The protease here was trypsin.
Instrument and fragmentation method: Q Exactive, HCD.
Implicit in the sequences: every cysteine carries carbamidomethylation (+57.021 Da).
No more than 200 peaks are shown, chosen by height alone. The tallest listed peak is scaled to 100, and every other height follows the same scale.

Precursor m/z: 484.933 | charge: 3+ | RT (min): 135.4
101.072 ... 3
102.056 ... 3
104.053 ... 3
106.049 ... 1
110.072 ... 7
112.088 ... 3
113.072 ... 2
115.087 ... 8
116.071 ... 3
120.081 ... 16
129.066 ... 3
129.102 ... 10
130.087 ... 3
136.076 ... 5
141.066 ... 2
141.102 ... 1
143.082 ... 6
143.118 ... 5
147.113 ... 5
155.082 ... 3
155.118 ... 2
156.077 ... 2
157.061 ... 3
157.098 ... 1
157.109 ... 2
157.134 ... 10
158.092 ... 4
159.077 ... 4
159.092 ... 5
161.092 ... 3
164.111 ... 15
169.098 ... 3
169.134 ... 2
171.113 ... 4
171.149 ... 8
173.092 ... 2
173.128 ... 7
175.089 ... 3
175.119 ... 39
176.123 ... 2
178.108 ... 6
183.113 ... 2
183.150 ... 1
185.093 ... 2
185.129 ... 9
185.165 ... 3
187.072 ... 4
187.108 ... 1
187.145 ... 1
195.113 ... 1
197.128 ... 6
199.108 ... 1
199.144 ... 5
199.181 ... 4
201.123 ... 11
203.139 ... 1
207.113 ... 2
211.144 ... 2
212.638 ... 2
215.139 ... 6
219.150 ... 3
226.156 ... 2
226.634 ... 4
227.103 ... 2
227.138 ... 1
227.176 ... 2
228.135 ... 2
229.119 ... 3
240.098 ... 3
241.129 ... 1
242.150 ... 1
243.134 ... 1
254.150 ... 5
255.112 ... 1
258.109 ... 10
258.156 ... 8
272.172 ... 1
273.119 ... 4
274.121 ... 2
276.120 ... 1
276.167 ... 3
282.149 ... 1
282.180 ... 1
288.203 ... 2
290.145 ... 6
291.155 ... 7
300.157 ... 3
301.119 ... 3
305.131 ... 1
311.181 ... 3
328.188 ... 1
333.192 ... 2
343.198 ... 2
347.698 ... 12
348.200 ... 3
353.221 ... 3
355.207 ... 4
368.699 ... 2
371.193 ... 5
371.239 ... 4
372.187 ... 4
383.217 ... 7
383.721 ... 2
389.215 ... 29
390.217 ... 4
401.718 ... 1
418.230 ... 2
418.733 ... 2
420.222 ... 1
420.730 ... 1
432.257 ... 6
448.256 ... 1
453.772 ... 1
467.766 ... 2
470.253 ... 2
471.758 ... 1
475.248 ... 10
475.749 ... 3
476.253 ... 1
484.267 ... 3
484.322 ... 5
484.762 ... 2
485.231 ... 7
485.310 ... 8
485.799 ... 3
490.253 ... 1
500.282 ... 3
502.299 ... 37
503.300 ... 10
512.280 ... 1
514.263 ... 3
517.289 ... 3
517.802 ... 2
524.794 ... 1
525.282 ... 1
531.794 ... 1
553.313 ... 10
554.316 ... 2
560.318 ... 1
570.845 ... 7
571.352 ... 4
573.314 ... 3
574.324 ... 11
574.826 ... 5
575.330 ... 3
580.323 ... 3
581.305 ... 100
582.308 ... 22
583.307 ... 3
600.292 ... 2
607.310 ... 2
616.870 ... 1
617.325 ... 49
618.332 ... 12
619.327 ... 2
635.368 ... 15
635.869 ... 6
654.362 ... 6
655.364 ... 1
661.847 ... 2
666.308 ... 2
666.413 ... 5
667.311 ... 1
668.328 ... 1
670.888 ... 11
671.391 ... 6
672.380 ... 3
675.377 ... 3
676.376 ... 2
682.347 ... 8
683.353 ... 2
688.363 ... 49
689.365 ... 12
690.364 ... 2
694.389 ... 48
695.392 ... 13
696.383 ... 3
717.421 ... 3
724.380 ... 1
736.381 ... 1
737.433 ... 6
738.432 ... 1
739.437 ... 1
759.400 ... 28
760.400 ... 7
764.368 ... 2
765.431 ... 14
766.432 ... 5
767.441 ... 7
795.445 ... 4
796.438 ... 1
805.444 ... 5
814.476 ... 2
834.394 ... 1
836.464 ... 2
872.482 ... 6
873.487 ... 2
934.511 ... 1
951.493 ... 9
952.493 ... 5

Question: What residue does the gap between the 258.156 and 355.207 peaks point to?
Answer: The peaks are 97.051 apart, matching proline (P) with residue mass 97.053.

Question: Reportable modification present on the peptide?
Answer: No, none to report.

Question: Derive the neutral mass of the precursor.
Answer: The expression (m/z − 1.00728) × 3 evaluates to 1451.777 Da.

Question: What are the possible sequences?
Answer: RTPPELAADIVDR - 0.99

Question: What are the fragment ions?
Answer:
y1+ 175.119
y2+ 290.145
y3+ 389.215
y3++ 195.113
y4+ 502.299
y5+ 617.325
y6+ 688.363
y7+ 759.400
y8+ 872.482
b2+ 258.156
b3+ 355.207
b3++ 178.108
b4++ 226.634
b5+ 581.305
b5++ 291.155
b6+ 694.389
b6++ 347.698
b7+ 765.431
b7++ 383.217
b8+ 836.464
b9+ 951.493
y1-H2O+ 157.109
y1-NH3+ 158.092
y2-NH3+ 273.119
y3-NH3+ 372.187
b2-NH3+ 241.129
b5-H2O++ 282.149
b11-H2O++ 573.314
a5+ 553.313
a7+ 737.433
internal AA-CO 115.087
internal AA 143.082
internal LA-CO 157.134
internal AD-CO 159.077
internal TP-CO 171.113
internal LA 185.129
internal AD 187.072
internal TP 199.108
internal DI-CO 201.123
internal EL-CO 215.139
internal PE 227.103
internal DI 229.119
internal EL 243.134
internal AAD 258.109
internal ADI 300.157
internal DIV 328.188
internal LAAD 371.193
imm E 102.056
imm R-NH3 112.088
y1+ M+1 176.123
b4++ M+1 227.138
b6++ M+1 348.200
b7++ M+1 383.721
y3+ M+1 390.217
y4+ M+1 503.300
a5+ M+1 554.316
b5+ M+1 582.308
b5+ M+2 583.307
y5+ M+1 618.332
y6+ M+1 689.365
y6+ M+2 690.364
b6+ M+1 695.392
a7+ M+1 738.432
y7+ M+1 760.400
b7+ M+1 766.432
y8+ M+1 873.487
b9+ M+1 952.493

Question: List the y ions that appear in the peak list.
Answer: y1, y2, y3, y4, y5, y6, y7 and y8.

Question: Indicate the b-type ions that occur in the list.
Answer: b2, b3, b4, b5, b6, b7, b8 and b9.